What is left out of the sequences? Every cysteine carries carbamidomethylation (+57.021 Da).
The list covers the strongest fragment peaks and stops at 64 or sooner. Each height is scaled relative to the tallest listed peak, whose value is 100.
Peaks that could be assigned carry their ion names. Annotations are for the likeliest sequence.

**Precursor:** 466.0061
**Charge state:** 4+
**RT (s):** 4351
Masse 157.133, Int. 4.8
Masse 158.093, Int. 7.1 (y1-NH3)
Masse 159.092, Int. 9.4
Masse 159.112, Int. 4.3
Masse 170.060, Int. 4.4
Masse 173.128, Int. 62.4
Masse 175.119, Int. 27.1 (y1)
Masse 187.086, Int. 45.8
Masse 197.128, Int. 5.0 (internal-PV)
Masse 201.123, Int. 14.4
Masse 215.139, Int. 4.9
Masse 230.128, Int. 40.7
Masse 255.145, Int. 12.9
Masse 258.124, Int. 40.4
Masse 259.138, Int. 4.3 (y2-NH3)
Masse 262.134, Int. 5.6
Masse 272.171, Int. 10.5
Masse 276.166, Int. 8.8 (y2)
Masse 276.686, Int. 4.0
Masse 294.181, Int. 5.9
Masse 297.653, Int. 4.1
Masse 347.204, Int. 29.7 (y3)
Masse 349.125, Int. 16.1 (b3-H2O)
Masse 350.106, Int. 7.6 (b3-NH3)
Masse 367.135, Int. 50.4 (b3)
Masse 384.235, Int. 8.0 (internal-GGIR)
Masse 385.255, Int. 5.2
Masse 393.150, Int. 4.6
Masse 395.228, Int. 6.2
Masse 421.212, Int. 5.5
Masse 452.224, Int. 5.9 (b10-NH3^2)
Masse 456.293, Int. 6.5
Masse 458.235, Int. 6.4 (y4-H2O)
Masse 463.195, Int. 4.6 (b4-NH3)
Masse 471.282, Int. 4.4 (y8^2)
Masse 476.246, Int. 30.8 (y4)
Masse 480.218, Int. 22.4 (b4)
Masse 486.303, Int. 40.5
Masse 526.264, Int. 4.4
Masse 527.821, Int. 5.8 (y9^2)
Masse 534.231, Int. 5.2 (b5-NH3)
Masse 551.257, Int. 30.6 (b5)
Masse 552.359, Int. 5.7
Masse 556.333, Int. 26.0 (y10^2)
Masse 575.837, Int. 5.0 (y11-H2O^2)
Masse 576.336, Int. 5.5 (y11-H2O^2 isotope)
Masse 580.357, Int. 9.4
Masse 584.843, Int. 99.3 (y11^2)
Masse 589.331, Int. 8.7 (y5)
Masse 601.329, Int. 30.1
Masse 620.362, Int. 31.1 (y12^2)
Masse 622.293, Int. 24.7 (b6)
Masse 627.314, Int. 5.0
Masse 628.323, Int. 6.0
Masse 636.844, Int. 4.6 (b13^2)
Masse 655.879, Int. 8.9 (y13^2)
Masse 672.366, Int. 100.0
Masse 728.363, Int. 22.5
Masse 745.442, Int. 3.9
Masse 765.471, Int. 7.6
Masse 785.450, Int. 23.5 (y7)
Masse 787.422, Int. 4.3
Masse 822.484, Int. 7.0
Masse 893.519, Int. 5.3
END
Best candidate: DNHIAAAGGIRPVLEATR
Chance of being right: 0.99
Mass error: -0.7 ppm
Backbone bonds with an ion: 14 of 17
Source protein: Probable nicotinate-nucleotide pyrophosphorylase [carboxylating] (nadC, Q5LNG0)
Organism: Ruegeria pomeroyi
Probably co-isolated: AWADTLPR (2+, m/z 465.25): b2 (258.124), y2 (272.171), y3 (385.255), y4 (486.303), y5 (601.329), y6 (672.366)

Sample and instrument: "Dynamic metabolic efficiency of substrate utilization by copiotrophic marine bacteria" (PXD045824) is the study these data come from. Organisms in this study: Alteromonas macleodii and Ruegeria pomeroyi DSS-3. Peptides were generated by digestion with trypsin. Tandem mass spectra were obtained on Orbitrap Fusion.